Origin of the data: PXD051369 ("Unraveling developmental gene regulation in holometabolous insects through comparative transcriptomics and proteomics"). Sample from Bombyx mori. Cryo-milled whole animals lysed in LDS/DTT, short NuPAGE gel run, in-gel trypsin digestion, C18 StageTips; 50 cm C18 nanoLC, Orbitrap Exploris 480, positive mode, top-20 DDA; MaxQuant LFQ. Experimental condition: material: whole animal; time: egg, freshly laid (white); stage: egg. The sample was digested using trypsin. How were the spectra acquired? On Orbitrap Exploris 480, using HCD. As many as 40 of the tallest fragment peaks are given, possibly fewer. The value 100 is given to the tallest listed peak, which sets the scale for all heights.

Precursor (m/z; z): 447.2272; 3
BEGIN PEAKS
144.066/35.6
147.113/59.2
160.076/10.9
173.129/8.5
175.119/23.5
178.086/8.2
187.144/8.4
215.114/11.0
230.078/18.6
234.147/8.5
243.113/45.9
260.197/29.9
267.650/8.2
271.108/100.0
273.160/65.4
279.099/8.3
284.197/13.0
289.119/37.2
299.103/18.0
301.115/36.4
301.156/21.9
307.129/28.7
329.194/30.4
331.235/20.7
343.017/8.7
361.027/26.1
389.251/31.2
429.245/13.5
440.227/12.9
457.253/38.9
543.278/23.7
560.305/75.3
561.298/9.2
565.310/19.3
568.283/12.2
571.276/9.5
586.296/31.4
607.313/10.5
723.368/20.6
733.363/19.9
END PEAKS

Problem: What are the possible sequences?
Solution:
#1 TKDYVFEQGPR | almost certain, 99%

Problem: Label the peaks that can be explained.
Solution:
175.119 → y_1+
329.194 → y_3+
457.253 → y_4+
586.296 → y_5+
733.363 → y_6+
607.313 → b_5+
440.227 → y_4-NH3+
568.283 → y_5-H2O+

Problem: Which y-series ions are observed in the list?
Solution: y1, y3, y4, y5 and y6.

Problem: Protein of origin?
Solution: Protoporphyrinogen oxidase (A0A8R2QV27), residues 49 to 59; number of other genes with the same peptide: 1.

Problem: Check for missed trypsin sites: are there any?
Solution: 1, on the C-terminal side of K2.

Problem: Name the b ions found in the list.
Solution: b5.